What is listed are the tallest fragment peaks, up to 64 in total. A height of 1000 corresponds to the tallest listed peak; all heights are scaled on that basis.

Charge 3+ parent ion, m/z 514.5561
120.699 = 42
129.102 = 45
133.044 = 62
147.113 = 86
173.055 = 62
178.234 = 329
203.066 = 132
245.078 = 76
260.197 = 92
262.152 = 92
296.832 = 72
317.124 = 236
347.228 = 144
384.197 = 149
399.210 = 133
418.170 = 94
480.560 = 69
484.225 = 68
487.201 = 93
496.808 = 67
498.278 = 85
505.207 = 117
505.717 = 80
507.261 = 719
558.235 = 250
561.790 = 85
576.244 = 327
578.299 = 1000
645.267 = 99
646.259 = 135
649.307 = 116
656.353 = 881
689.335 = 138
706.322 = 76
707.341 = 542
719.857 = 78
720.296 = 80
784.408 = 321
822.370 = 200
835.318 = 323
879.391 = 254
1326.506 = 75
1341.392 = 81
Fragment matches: 147.113 is y1+; 260.197 is y2+; 347.228 is y3+; 507.261 is y4+; 578.299 is y5+; 707.341 is y6+; 822.370 is y7+; 879.391 is y8+; 317.124 is b2+; 418.170 is b3+; 505.207 is b4+; 576.244 is b5+; 720.296 is b7+; 835.318 is b8+; 129.102 is y1-H2O+; 689.335 is y6-H2O+; 487.201 is b4-H2O+; 558.235 is b5-H2O+; 645.267 is b6-H2O+; 173.055 is int(GD); 245.078 is int(DE); 133.044 is C(cam) immonium
ID: YH[Oxidation]TSASGDEAC[Carbamidomethyl]SLK (medium, 75%) / other (very low, 25%)
Measured neutral mass: 1540.646 Da

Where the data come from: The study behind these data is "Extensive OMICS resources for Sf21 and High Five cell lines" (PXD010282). Species in the dataset: Spodoptera frugiperda and Trichoplusia ni. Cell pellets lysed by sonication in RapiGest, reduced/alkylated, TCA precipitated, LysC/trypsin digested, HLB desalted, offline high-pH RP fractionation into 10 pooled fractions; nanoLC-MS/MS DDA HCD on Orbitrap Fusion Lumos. Sample conditions: strain: High Five; material: cells; extract: tryptic peptides, high pH reversed-phase prefractionated; method: MaxQuant Andromeda peak list, HCD FTMS. The sample was digested using trypsin. Fragments with a clear isotope pattern were recalculated as singly charged ions.